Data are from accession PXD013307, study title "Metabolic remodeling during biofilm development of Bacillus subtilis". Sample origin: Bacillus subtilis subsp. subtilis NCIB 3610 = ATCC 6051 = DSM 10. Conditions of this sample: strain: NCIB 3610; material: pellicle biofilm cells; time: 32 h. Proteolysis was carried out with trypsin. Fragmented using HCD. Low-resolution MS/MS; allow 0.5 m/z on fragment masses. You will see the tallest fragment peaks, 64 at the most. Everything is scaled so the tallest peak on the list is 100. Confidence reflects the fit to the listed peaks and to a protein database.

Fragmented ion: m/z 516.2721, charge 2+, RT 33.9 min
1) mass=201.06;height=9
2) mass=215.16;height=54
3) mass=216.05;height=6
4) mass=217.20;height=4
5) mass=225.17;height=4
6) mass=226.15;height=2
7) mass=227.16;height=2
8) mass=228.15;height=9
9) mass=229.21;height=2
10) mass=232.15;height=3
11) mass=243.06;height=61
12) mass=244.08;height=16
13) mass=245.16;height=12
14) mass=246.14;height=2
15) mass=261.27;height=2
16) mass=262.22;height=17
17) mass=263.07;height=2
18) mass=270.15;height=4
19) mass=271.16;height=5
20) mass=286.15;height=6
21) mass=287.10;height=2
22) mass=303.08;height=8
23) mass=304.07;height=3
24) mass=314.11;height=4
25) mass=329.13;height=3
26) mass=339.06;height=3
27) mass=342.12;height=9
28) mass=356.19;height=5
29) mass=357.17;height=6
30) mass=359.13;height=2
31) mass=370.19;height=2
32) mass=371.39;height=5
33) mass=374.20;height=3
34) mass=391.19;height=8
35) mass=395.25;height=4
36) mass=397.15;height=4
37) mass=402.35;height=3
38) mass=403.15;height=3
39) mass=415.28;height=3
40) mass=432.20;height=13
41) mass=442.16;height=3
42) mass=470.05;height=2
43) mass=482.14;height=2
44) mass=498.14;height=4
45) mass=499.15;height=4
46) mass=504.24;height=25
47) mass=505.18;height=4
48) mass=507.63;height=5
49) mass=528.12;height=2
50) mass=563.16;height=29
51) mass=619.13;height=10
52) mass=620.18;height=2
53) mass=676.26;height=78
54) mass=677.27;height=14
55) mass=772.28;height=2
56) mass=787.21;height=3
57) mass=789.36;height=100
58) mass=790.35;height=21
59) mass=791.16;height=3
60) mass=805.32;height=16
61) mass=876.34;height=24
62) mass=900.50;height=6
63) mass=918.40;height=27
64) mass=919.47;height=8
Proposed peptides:
* IELGDIESR (prob. 0.99)
Formula: C43H74N12O17; Calculated monoisotopic mass: 1030.5295 Da; Mass error: +0.2 ppm; Matched intensity: 62%; Bond coverage: 7 of 8; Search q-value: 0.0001; Taxon: Bacillus subtilis; Measured neutral mass: 1030.530 Da; Order not shown by the fragments: S8-R9
Fragment assignments:
215.16	a2
225.17	b2-H2O
243.06	b2
262.22	y2
356.19	b3
374.20	y3-NH3
391.19	y3
504.24	y4
505.18	y4 isotope
528.12	b5
619.13	y5
620.18	y5 isotope
676.26	y6
677.27	y6 isotope
789.36	y7
790.35	y7 isotope
918.40	y8
919.47	y8 isotope